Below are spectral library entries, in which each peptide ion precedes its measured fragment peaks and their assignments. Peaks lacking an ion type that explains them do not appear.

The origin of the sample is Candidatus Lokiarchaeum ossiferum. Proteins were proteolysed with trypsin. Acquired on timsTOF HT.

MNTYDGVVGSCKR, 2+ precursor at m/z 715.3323
246.092 | 245 <b2>
319.138 | 340 <a3>
347.139 | 371 <b3>
510.197 | 245 <b4>
532.259 | 570 <y5-H2O>
550.277 | 999 <y5>
592.793 | 743 <y11^2>
649.344 | 788 <y6>
649.806 | 243 <y12^2>
706.817 | 392 <prec-NH3^2>
781.319 | 256 <b7>
805.430 | 715 <y8>
920.458 | 639 <y9>
1083.527 | 964 <y10>
1184.577 | 915 <y11>
ID confidence: near certain, 99%